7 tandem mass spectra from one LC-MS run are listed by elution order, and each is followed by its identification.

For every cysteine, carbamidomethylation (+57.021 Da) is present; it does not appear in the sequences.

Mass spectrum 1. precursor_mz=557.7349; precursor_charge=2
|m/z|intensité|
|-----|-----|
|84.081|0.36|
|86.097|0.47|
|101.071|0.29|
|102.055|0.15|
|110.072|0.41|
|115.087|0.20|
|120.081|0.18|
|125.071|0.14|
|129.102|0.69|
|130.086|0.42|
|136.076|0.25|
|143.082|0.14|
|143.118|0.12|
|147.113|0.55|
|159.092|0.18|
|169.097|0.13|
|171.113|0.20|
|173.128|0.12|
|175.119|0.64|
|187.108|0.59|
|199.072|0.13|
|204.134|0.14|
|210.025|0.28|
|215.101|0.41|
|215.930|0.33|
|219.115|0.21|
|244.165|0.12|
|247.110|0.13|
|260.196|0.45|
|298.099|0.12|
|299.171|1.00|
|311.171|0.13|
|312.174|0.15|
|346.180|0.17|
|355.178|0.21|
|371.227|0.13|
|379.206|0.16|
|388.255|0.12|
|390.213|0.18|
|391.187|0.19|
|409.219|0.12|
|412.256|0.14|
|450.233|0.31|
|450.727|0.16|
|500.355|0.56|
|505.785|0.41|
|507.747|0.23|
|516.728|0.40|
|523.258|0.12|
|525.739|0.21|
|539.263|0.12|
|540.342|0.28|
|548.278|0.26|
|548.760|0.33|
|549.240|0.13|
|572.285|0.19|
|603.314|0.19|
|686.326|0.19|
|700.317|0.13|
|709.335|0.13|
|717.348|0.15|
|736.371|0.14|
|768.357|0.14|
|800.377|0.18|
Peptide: EM(+15.99)EHYFSR (confidence 90%)
Theoretical neutral mass: 1113.4549 Da
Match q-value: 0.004
Protein's organism: Mus musculus
Order not shown by the fragments: E1-E3, F6-S7
Matched peaks: 175.12 -> y1+, 409.22 -> y3+, 572.29 -> y4+, 709.34 -> y5+, 355.18 -> y5++, 102.06 -> a1+, 525.74 -> prec-CH4SO++, 110.07 -> H immonium, 120.08 -> F immonium, 136.08 -> Y immonium

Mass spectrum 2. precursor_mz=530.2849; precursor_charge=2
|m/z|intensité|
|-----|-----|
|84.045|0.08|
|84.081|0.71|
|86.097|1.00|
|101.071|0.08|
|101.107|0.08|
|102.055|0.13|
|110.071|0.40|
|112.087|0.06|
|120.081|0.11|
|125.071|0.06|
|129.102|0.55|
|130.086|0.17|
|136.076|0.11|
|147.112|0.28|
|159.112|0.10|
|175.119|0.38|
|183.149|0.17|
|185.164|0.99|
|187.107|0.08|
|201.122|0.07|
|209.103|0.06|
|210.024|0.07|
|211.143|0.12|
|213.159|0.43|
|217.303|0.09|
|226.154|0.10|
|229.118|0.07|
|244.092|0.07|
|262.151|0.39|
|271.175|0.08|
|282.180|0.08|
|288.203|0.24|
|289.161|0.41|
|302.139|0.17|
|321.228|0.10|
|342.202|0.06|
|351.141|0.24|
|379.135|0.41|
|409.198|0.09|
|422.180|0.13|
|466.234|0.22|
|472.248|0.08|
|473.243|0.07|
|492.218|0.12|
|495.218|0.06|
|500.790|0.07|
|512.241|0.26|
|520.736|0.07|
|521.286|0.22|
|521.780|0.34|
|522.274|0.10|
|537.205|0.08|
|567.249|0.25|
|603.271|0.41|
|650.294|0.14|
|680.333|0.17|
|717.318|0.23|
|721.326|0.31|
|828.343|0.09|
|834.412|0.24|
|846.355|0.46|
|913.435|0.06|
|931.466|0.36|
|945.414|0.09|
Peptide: KPLALDCSR (confidence 99%)
Theoretical neutral mass: 1058.5543 Da
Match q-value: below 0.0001
Protein's organism: Mus musculus
Order not shown by the fragments: none
Matched peaks: 175.12 -> y1+, 262.15 -> y2+, 422.18 -> y3+, 537.21 -> y4+, 650.29 -> y5+, 721.33 -> y6+, 834.41 -> y7+, 931.47 -> y8+, 466.23 -> y8++, 226.15 -> b2+, 409.20 -> y7-NH3++, 321.23 -> b3-H2O+, 101.11 -> a1+, 282.18 -> int PLA, 84.08 -> K-NH3 immonium, 86.10 -> L/I immonium, 112.09 -> R-NH3 immonium
Looks chimeric with: IVENPEDSR, charge 2, m/z 529.76; its peaks: 213.16 -> b2+, 342.20 -> b3+, 603.27 -> y5+, 717.32 -> y6+, 846.36 -> y7+

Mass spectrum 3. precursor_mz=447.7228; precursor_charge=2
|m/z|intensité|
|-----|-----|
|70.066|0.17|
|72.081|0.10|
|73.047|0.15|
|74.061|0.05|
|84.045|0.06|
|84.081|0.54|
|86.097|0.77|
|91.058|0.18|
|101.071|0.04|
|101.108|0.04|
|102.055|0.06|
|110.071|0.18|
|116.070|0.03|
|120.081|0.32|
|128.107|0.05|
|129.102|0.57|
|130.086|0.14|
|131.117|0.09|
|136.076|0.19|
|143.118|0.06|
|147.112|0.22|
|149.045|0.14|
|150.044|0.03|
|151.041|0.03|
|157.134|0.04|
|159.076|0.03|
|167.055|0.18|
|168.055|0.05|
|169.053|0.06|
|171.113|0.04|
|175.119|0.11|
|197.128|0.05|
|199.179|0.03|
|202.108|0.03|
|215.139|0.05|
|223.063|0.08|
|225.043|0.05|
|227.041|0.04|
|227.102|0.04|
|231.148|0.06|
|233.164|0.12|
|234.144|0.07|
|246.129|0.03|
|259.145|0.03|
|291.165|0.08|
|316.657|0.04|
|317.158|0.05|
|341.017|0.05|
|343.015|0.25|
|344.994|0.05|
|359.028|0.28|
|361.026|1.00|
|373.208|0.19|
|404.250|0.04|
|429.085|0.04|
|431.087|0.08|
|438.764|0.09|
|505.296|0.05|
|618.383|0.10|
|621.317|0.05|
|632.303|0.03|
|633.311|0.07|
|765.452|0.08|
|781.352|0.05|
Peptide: ICTFPEK (confidence 95%)
Theoretical neutral mass: 893.4317 Da
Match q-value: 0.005
Protein's organism: Mus musculus
Order not shown by the fragments: T3-F4, P5-E6
Matched peaks: 147.11 -> y1+, 373.21 -> y3+, 621.32 -> y5+, 781.35 -> y6+, 129.10 -> y1-H2O+, 130.09 -> y1-NH3+, 246.13 -> a2+, 70.07 -> P immonium, 74.06 -> T immonium, 84.05 -> E-H2O immonium, 84.08 -> K-NH3 immonium, 86.10 -> L/I immonium, 101.11 -> K immonium, 102.06 -> E immonium, 120.08 -> F immonium
Looks chimeric with: KFLTLGSK, charge 2, m/z 447.28; its peaks: 234.14 -> y2+, 291.17 -> y3+, 404.25 -> y4+, 505.30 -> y5+, 618.38 -> y6+, 765.45 -> y7+

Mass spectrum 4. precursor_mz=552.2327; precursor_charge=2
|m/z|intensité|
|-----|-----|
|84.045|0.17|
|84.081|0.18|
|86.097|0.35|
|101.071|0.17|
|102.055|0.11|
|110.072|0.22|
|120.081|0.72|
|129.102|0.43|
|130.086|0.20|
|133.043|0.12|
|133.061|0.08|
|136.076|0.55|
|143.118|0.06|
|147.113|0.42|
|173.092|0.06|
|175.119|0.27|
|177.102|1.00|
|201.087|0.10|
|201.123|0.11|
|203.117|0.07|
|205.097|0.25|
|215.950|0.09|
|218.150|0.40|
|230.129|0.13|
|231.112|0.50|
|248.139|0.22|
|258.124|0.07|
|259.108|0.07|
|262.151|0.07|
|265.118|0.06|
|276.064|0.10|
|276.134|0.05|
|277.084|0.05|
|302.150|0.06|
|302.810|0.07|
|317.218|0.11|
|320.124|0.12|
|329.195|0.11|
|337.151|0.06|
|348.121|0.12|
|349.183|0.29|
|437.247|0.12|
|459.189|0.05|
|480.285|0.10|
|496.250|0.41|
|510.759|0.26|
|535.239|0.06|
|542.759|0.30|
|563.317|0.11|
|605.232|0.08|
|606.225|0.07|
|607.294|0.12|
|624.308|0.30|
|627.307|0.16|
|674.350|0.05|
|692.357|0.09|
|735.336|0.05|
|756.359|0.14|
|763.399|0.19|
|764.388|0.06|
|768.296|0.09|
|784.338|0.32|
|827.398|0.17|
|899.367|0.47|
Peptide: GFDCQFSSR (confidence 99%)
Theoretical neutral mass: 1102.4502 Da
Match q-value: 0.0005
Protein's organism: Mus musculus
Order not shown by the fragments: G1-F2
Matched peaks: 175.12 -> y1+, 262.15 -> y2+, 349.18 -> y3+, 496.25 -> y4+, 624.31 -> y5+, 784.34 -> y6+, 899.37 -> y7+, 205.10 -> b2+, 320.12 -> b3+, 177.10 -> a2+, 84.05 -> Q-NH3 immonium, 101.07 -> Q immonium, 120.08 -> F immonium, 133.04 -> C(cam) immonium
Looks chimeric with: QFAEM(+15.99)YVAK, charge 2, m/z 551.77; its peaks: 147.11 -> y1+, 218.15 -> y2+, 276.13 -> b2+, 317.22 -> y3+, 480.29 -> y4+, 756.36 -> y6+, 827.40 -> y7+

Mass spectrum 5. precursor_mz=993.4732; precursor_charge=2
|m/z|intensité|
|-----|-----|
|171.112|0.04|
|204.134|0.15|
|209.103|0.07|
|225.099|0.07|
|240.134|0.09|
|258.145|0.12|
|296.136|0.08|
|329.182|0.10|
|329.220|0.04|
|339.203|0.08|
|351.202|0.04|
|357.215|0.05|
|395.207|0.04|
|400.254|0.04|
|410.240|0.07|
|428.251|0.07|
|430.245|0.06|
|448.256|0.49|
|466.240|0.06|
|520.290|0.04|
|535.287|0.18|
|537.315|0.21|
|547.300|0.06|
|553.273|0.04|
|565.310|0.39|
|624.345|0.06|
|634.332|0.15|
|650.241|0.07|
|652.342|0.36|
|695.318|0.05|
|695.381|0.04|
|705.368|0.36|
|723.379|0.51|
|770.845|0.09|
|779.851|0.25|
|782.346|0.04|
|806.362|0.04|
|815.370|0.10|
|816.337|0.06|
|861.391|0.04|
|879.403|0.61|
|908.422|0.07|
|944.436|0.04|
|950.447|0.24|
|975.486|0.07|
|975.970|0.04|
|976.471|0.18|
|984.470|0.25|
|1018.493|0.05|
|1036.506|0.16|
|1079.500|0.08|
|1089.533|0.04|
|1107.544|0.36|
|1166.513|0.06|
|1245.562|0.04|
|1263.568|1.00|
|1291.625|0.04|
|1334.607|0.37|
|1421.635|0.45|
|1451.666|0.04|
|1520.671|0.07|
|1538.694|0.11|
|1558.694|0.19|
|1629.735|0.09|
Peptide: VASVAHSAPSEAPSCSPFGK (confidence 99%)
Theoretical neutral mass: 1984.9313 Da
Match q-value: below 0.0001
Protein's organism: Mus musculus
Order not shown by the fragments: V1-A2, S10-E11, G19-K20
Matched peaks: 204.13 -> y2+, 351.20 -> y3+, 448.26 -> y4+, 535.29 -> y5+, 695.32 -> y6+, 782.35 -> y7+, 879.40 -> y8+, 950.45 -> y9+, 1166.51 -> y11+, 1263.57 -> y12+, 1334.61 -> y13+, 1421.64 -> y14+, 1558.69 -> y15+, 779.85 -> y15++, 1629.74 -> y16+, 815.37 -> y16++, 908.42 -> y18++, 171.11 -> b2+, 258.15 -> b3+, 357.22 -> b4+, 428.25 -> b5+, 565.31 -> b6+, 652.34 -> b7+, 723.38 -> b8+, 1036.51 -> b11+, 1107.54 -> b12+, 1291.63 -> b14+, 1451.67 -> b15+, 1538.69 -> b16+, 430.25 -> y4-H2O+, 861.39 -> y8-H2O+, 1245.56 -> y12-H2O+, 770.85 -> y15-H2O++, 806.36 -> y16-H2O++, 240.13 -> b3-H2O+, 339.20 -> b4-H2O+, 410.24 -> b5-H2O+, 547.30 -> b6-H2O+, 634.33 -> b7-H2O+, 705.37 -> b8-H2O+, 1018.49 -> b11-H2O+, 1089.53 -> b12-H2O+, 1520.67 -> b16-H2O+, 329.22 -> a4+, 400.25 -> a5+, 537.32 -> a6+, 624.35 -> a7+, 695.38 -> a8+, 984.47 -> prec-H2O++, 209.10 -> int AH, 225.10 -> int HS, 296.14 -> int AHS, 329.18 -> int ASVA

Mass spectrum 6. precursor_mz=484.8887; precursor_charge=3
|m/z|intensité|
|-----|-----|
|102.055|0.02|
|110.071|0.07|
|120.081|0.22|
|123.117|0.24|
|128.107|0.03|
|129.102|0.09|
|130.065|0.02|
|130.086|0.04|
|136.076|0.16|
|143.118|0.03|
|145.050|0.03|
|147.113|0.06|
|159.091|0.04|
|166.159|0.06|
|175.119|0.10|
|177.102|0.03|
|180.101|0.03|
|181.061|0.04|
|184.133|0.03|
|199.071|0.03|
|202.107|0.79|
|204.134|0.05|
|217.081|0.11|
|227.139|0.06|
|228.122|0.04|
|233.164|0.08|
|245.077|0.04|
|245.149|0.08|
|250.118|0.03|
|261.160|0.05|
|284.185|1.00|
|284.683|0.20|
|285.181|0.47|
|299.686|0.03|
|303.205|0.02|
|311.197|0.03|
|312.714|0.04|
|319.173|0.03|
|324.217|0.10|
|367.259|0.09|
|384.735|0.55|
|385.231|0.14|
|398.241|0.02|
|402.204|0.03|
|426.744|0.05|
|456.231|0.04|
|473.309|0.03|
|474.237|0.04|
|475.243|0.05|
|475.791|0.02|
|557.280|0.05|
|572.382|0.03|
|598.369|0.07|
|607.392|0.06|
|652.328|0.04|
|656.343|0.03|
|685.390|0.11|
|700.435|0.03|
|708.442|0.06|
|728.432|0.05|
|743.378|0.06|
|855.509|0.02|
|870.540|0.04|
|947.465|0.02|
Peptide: DEGGFGFSVTHGSR (confidence 90%)
Theoretical neutral mass: 1451.6430 Da
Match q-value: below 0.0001
Protein's organism: Mus musculus
Order not shown by the fragments: D1-E2, G3-F5, G6-F7, G12-S13
Matched peaks: 175.12 -> y1+, 319.17 -> y3+, 456.23 -> y4+, 557.28 -> y5+, 656.34 -> y6+, 743.38 -> y7+, 947.47 -> y9+, 474.24 -> y9++, 245.08 -> b2+, 217.08 -> a2+, 102.06 -> E immonium, 110.07 -> H immonium, 120.08 -> F immonium

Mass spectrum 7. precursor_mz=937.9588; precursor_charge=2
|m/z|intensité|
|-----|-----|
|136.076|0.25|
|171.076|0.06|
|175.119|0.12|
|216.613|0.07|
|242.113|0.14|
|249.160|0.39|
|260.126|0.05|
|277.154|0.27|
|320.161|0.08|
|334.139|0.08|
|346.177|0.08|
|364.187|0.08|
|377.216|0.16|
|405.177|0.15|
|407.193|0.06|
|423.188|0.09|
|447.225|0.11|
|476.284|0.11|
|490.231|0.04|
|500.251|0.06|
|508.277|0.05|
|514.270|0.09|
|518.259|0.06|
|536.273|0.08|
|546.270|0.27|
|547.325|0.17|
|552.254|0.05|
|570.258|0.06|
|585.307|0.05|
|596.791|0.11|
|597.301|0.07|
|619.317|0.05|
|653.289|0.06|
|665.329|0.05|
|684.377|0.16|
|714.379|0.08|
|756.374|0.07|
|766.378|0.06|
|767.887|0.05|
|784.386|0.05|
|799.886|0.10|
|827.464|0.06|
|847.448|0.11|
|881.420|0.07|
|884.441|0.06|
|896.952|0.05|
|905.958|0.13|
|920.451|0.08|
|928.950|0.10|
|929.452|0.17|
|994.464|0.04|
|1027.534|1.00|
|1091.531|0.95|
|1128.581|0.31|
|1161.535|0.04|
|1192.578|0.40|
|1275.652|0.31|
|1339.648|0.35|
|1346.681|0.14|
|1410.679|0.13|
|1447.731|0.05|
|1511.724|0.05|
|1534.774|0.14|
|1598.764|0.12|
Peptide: IYSTAFTPM(+15.99)YHAVTTR (confidence 99%)
Theoretical neutral mass: 1873.9033 Da
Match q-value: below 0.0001
Protein's organism: Mus musculus
Order not shown by the fragments: none
Matched peaks: 175.12 -> y1+, 377.22 -> y3+, 476.28 -> y4+, 547.33 -> y5+, 684.38 -> y6+, 847.45 -> y7+, 994.46 -> y8+, 1091.53 -> y9+, 546.27 -> y9++, 1192.58 -> y10+, 596.79 -> y10++, 1339.65 -> y11+, 1410.68 -> y12+, 1511.72 -> y13+, 756.37 -> y13++, 1598.76 -> y14+, 799.89 -> y14++, 881.42 -> y15++, 277.15 -> b2+, 364.19 -> b3+, 536.27 -> b5+, 784.39 -> b7+, 1027.53 -> y9-CH4SO+, 514.27 -> y9-CH4SO++, 1128.58 -> y10-CH4SO+, 1275.65 -> y11-CH4SO+, 1346.68 -> y12-CH4SO+, 1447.73 -> y13-CH4SO+, 1534.77 -> y14-CH4SO+, 767.89 -> y14-CH4SO++, 346.18 -> b3-H2O+, 447.23 -> b4-H2O+, 518.26 -> b5-H2O+, 665.33 -> b6-H2O+, 766.38 -> b7-H2O+, 249.16 -> a2+, 508.28 -> a5+, 905.96 -> prec-CH4SO++, 928.95 -> prec-H2O++, 929.45 -> prec-NH3++, 242.11 -> int STA-H2O, 260.13 -> int STA, 320.16 -> int TAF, 407.19 -> int STAF, 423.19 -> int YSTA, 136.08 -> Y immonium

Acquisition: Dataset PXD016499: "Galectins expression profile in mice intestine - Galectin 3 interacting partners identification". Biological source: Mus musculus. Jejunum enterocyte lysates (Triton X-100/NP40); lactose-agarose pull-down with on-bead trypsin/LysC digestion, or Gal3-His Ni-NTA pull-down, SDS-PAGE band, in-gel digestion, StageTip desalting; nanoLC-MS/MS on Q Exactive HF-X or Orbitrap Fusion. Sample details: strain: C57BL/6; material: jejunum enterocytes. The proteins were cleaved with trypsin. Fragmentation was done with HCD.